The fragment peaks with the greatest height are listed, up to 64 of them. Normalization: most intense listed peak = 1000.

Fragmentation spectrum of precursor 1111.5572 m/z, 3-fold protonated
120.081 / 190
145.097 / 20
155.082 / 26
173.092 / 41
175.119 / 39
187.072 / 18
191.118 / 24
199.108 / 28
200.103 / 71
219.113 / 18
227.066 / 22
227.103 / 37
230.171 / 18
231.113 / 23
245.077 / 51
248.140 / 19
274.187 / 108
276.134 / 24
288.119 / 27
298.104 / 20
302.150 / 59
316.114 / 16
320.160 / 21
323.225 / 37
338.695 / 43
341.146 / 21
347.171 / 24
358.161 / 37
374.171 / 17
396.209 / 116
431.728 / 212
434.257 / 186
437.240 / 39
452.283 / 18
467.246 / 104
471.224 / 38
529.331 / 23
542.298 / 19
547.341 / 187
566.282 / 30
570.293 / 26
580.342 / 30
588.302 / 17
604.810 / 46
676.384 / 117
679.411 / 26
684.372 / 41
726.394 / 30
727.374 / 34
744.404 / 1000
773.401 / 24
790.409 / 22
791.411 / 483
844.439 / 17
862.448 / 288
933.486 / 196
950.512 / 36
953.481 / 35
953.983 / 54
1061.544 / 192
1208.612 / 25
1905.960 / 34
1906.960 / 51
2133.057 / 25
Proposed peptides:
  [TMTpro]-NWADAQSQLRHIEAAFDQEAAAVLM[Oxidation]AR (confidence 60%)
Peak annotations:
ion	m/z
b4	791.411
b5	862.448
F immonium	120.081
b3	676.384
y6^2	338.695
y1	175.119
b4-18	773.401
b5-18	844.439

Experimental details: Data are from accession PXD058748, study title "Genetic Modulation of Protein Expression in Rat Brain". Origin (species): Rattus norvegicus. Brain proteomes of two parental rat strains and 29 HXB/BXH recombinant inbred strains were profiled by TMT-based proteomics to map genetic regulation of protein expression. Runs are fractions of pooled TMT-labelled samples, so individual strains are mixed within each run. Conditions of this sample: material: whole brain. Cleaved with trypsin. Spectra were recorded on Orbitrap Fusion using HCD fragmentation.